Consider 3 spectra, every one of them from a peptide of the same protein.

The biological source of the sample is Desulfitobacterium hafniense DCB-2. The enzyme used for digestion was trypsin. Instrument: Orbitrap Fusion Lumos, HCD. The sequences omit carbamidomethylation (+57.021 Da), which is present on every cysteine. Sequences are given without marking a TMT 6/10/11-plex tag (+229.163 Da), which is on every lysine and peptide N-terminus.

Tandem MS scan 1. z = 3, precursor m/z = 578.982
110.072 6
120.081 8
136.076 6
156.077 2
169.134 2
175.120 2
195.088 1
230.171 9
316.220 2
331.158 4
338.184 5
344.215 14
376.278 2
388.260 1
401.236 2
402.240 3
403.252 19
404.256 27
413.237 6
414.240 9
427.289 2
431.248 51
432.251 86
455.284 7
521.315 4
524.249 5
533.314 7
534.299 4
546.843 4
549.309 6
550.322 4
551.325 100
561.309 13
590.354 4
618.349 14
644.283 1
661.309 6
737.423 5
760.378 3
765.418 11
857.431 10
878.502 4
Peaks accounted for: y1 +R = 175.12, y2 +Y = 338.18, y4 +GE = 524.25, y5 +H = 661.31, y5(2+) = 331.16, y6 +V = 760.38, y7 +P = 857.43, b2 +PQ = 455.28, b3 +Y = 618.35, b4 +F = 765.42, b5 +I = 878.50, y5-NH3 = 644.28, a2 = 427.29, a3 = 590.35, a4 = 737.42, imm. H = 110.07, imm. F = 120.08, imm. Y = 136.08, whole tag = 230.17
Assignment: PQYFIPVHGEYR
Probability correct: 99%

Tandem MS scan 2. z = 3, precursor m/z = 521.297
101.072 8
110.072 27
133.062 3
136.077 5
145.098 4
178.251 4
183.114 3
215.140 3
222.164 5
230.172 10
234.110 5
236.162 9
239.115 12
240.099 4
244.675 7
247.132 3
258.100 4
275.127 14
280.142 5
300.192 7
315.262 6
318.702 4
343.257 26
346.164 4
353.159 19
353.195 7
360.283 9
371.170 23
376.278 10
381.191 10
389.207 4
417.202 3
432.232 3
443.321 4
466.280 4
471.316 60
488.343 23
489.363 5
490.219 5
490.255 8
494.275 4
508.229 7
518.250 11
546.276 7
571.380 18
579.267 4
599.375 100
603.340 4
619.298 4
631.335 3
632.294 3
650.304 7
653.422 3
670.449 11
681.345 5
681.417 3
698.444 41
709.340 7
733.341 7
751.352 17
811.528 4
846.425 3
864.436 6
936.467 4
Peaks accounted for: y1 +N = 133.06, y2 +T = 234.11, y3 +H = 371.17, y4 +H = 508.23, y5 +A = 579.27, y6 +A = 650.30, y7 +T = 751.35, y8 +I = 864.44, b1 +L = 343.26, b2 +Q = 471.32, b3 +Q = 599.38, b4 +V = 698.44, b5 +I = 811.53, y3-H2O = 353.16, y4-H2O = 490.22, y6-H2O = 632.29, y7-H2O = 733.34, y8-H2O = 846.43, b4-NH3 = 681.42, a1 = 315.26, a2 = 443.32, a3 = 571.38, a4 = 670.45, int IT = 215.14, int HT = 239.12, int HH-CO = 247.13, int HH = 275.13, int AAH = 280.14, int AHH = 346.16, int TAAH = 381.19, int AAHH = 417.20, imm. Q = 101.07, imm. H = 110.07, whole tag = 230.17
Assignment: LQQVITAAHHTN
Probability correct: 99%

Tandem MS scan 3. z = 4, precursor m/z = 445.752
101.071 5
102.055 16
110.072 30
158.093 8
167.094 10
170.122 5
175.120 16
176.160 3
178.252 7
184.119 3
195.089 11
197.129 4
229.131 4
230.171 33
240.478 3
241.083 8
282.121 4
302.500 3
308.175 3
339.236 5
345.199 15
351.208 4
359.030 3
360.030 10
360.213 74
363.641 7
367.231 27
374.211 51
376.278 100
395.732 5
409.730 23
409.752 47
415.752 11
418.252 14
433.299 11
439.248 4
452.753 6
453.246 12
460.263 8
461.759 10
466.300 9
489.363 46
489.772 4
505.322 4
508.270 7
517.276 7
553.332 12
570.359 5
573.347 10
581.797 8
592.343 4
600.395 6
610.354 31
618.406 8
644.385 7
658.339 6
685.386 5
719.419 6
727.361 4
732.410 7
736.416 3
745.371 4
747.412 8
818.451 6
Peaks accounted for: y1 +K = 376.28, y2 +L = 489.36, y3 +E = 618.41, b1 +H = 367.23, b1(2+) = 184.12, b2 +V = 466.30, b3 +S = 553.33, b4 +G = 610.35, b5 +H = 747.41, b5(2+) = 374.21, b6 +A = 818.45, b6(2+) = 409.73, b7(2+) +S = 453.25, b7(3+) = 302.50, b8(2+) +Q = 517.28, b9(2+) +E = 581.80, y3-H2O = 600.40, b4-H2O = 592.34, b8-H2O(2+) = 508.27, a1 = 339.24, a5 = 719.42, int GH-CO = 167.09, int GH = 195.09, int SGH = 282.12, imm. Q = 101.07, imm. E = 102.06, imm. H = 110.07, whole tag = 230.17
Assignment: HVSGHASQEELK
Probability correct: 99%

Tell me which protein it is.
Ribonuclease J (rnj, B8FQY7).

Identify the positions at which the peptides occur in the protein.
LQQVITAAHHTN (236-247), HVSGHASQEELK (362-373), PQYFIPVHGEYR (381-392).

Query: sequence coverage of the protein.
The covered part amounts to 36 of 554 residues (6%).